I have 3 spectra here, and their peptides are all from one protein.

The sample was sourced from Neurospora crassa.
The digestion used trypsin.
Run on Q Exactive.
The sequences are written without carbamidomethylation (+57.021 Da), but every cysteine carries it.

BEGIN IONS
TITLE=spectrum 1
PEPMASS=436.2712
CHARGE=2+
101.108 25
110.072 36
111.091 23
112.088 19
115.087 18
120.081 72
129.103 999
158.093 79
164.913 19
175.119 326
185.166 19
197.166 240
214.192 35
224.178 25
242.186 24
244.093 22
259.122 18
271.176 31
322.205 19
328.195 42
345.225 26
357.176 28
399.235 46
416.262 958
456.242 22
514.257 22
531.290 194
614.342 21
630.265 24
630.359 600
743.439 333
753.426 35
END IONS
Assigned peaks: {"y1": 175.119, "y3": 345.225, "y4": 416.262, "y5": 531.290, "y6": 630.359, "y7": 743.439, "b2": 242.186, "y1-NH3": 158.093, "y2-NH3": 271.176, "y3-NH3": 328.195, "y4-NH3": 399.235, "y5-NH3": 514.257, "b2-H2O": 224.178, "a1": 101.108, "a2": 214.192, "int DAG": 244.093, "int DAGI": 357.176, "imm R-NH3": 112.088}
ID: KIVDAGIR (99%)

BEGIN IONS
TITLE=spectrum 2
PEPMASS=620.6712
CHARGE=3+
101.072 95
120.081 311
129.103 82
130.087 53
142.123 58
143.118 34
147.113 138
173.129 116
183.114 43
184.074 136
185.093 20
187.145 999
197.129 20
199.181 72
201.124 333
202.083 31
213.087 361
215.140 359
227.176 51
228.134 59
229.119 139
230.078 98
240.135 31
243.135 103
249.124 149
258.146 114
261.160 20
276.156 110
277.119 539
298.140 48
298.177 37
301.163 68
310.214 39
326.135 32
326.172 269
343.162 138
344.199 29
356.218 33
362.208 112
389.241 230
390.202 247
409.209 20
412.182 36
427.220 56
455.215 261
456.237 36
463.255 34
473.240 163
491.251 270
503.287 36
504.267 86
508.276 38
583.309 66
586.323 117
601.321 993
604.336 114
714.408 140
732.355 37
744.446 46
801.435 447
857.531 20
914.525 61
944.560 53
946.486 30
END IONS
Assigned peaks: {"y1": 147.113, "y2": 276.156, "y3": 389.241, "y4": 504.267, "y5": 601.321, "y5 2+": 301.163, "y6": 714.408, "y7": 801.435, "y8": 914.525, "b2": 215.140, "b3": 362.208, "b4": 491.251, "b5": 604.336, "b8": 946.486, "y1-H2O": 129.103, "y1-NH3": 130.087, "y2-H2O": 258.146, "y5-H2O": 583.309, "b2-H2O": 197.129, "b3-H2O": 344.199, "b4-H2O": 473.240, "b5-H2O": 586.323, "a2": 187.145, "a4": 463.255, "int LS-CO": 173.129, "int LS-H2O": 183.114, "int PD-CO": 185.093, "int IL-CO": 199.181, "int LS": 201.124, "int ND-CO": 202.083, "int PD": 213.087, "int IL": 227.176, "int LN": 228.134, "int DL": 229.119, "int ND": 230.078, "int EI": 243.135, "int FE-CO": 249.124, "int IF": 261.160, "int FE": 277.119, "int SLP": 298.177, "int LPD": 326.172, "int LND": 343.162, "int EIL": 356.218, "int IFE": 390.202, "int PDLE": 455.215, "int IFEI": 503.287, "imm F": 120.081}
ID: TIFEILNDLSLPDLEK (99%)

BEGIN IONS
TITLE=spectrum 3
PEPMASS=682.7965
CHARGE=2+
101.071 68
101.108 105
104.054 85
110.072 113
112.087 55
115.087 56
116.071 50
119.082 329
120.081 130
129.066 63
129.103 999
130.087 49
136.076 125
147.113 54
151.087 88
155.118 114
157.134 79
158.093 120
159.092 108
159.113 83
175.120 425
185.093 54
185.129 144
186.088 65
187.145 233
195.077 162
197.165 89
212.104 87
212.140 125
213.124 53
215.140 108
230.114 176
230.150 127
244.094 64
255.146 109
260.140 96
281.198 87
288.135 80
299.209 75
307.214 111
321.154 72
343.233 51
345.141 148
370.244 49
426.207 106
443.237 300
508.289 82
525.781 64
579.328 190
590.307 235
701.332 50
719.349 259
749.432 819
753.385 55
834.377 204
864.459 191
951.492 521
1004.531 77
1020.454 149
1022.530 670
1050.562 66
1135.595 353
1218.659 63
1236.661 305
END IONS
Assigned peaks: {"y1": 175.120, "y4": 443.237, "y5": 590.307, "y6": 719.349, "y7": 834.377, "y8": 1020.454, "b2": 230.114, "b3": 345.141, "y1-NH3": 158.093, "y4-NH3": 426.207, "y6-H2O": 701.332, "b2-H2O": 212.104, "imm Q": 101.071, "imm R-NH3": 112.087, "imm F": 120.081, "imm W": 159.092}
ID: TQDWDEFPNGR (99%)

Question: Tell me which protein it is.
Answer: Methylenetetrahydrofolate reductase 1 (NCU07690, Q7S830).

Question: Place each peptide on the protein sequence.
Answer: KIVDAGIR (264-271), TQDWDEFPNGR (336-346), TIFEILNDLSLPDLEK (576-591).

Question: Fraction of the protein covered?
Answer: 35 out of 613 residues (6%).